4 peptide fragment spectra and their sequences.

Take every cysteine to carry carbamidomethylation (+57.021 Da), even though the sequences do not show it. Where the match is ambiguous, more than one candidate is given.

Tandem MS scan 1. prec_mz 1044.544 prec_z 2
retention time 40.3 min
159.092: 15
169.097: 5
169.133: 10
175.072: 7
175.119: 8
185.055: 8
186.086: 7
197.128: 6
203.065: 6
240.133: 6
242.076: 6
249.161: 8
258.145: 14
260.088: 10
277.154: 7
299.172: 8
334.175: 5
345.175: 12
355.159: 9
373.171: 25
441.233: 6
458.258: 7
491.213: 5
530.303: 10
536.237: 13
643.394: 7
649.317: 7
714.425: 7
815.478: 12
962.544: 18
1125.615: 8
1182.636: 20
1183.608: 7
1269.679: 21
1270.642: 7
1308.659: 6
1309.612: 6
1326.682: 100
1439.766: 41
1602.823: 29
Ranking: {"IDSGLYLGSGYFTAIQNLR": "99%"}
Explained intensity: 81%
What each peak is: 175.119 y1+, 530.303 y4+, 643.394 y5+, 714.425 y6+, 815.478 y7+, 962.544 y8+, 1125.615 y9+, 1182.636 y10+, 1269.679 y11+, 1326.682 y12+, 1439.766 y13+, 1602.823 y14+, 373.171 b4+, 649.317 b6+, 1308.659 y12-H2O+, 355.159 b4-H2O+, 345.175 a4+, 175.072 DS-CO internal, 185.055 DS-H2O internal, 203.065 DS internal, 240.133 SGL-H2O internal, 242.076 DSG-H2O internal, 249.161 LY-CO internal, 258.145 SGL internal, 260.088 DSG internal, 277.154 LY internal, 334.175 GLY internal

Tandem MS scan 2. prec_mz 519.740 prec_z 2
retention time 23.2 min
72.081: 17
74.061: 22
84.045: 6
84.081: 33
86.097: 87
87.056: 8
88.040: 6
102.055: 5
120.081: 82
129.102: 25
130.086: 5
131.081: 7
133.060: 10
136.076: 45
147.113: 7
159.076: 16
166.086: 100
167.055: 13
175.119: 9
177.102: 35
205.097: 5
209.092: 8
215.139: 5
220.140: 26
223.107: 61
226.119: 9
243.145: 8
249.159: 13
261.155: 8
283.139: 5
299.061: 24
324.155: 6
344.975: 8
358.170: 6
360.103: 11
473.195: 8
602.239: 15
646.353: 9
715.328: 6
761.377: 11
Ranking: {"NKDDELTGF": "99%"}
Explained intensity: 65%
What each peak is: 166.086 y1+, 223.107 y2+, 324.155 y3+, 243.145 b2+, 358.170 b3+, 473.195 b4+, 602.239 b5+, 715.328 b6+, 205.097 y2-H2O+, 226.119 b2-NH3+, 87.056 a1+, 131.081 TG-CO internal, 159.076 TG internal, 215.139 LT internal, 360.103 DDE internal, 74.061 immonium T, 84.045 immonium E-H2O, 84.081 immonium K-NH3, 86.097 immonium L/I, 88.040 immonium D, 102.055 immonium E, 120.081 immonium F

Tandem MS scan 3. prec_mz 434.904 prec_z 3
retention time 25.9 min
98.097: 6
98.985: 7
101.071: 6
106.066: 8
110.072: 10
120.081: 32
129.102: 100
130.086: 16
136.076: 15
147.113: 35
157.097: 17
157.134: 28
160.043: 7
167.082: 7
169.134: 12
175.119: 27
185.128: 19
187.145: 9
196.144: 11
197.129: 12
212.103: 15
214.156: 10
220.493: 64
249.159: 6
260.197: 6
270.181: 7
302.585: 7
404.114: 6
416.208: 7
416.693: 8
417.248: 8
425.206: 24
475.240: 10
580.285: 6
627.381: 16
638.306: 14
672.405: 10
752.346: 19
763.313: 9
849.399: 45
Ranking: {"GVLAIPNYHYR": "98%"}
Explained intensity: 53%
What each peak is: 175.119 y1+, 475.240 y3+, 638.306 y4+, 752.346 y5+, 849.399 y6+, 425.206 y6++, 157.097 b2+, 270.181 b3+, 416.693 y6-NH3++, 129.102 a2+, 157.134 LA-CO internal, 185.128 LA internal, 212.103 PN internal, 110.072 immonium H, 136.076 immonium Y

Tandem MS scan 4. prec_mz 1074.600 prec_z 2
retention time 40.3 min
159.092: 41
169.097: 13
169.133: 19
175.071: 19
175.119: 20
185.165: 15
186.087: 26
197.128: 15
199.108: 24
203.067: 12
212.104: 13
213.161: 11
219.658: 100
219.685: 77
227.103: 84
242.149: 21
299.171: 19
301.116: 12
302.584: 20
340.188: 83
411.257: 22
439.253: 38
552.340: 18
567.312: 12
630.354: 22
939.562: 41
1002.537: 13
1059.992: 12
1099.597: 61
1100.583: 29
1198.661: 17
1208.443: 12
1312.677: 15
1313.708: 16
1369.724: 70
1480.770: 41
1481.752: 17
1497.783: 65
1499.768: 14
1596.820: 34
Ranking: {"VLPELVQGNVCPLVNEVLR": "99%"}
Explained intensity: 44%
What each peak is: 175.119 y1+, 630.354 y5+, 939.562 y8+, 1099.597 y9+, 1198.661 y10+, 1369.724 y12+, 1497.783 y13+, 213.161 b2+, 439.253 b4+, 552.340 b5+, 1480.770 y13-NH3+, 185.165 a2+, 411.257 a4+, 340.188 LPE internal, 567.312 PELVQ internal

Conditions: Protease used: trypsin. Instrument: Q Exactive HF (fragmentation by HCD).